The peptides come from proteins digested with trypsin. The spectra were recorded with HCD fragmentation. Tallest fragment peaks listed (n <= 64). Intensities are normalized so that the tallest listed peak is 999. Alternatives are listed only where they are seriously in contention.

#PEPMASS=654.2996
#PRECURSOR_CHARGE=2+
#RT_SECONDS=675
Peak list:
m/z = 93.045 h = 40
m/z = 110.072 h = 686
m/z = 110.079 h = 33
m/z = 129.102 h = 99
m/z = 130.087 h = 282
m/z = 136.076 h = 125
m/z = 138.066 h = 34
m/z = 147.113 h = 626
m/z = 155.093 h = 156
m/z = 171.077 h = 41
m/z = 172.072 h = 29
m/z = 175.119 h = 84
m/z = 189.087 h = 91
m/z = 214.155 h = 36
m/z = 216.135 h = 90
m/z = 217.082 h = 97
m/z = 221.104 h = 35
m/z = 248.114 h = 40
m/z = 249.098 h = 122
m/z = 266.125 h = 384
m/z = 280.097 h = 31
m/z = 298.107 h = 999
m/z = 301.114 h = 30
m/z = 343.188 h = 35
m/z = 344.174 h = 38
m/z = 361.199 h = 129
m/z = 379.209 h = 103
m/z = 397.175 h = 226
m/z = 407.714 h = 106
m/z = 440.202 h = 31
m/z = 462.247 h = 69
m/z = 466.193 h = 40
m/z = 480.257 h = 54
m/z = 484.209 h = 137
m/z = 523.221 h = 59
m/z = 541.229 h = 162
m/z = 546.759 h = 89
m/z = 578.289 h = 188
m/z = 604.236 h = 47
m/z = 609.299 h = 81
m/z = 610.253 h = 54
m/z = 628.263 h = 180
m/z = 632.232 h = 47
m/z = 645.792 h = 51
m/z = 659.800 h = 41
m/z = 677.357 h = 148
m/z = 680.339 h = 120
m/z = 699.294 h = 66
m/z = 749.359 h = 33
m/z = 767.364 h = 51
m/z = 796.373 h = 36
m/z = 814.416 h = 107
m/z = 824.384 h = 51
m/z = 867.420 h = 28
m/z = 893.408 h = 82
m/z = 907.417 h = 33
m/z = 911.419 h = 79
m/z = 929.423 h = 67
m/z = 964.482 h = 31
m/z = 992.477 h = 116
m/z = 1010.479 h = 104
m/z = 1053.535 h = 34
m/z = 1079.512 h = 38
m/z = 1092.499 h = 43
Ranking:
1. HQLTEASGSVC[Trioxidation]K (prob. 90%)
Modifications: trioxidation on C11
Elemental formula: C51H86N16O22S
Precursor mass error: +1.8 ppm
Intensity explained: 72%
Bonds covered: 10 of 11
Neutral mass: 1306.585 Da
Order not fixed by the main ion series: H1-Q2
Peak labels: 110.072 Imm-H, 129.102 y1-H2O+, 130.087 y1-NH3+, 147.113 y1+, 248.114 b2-H2O+, 249.098 b2-NH3+, 266.125 b2+, 280.097 y2-H2O+, 298.107 y2+, 361.199 b3-H2O+, 379.209 b3+, 397.175 y3+, 462.247 b4-H2O+, 466.193 y4-H2O+, 480.257 b4+, 484.209 y4+, 523.221 y5-H2O+, 541.229 y5+, 609.299 b5+, 610.253 y6-H2O+, 628.263 y6+, 645.792 precursor-NH3++, 680.339 b6+, 699.294 y7+, 749.359 b7-H2O+, 767.364 b7+, 824.384 b8+, 893.408 b9-H2O+, 911.419 b9+, 992.477 b10-H2O+, 1010.479 b10+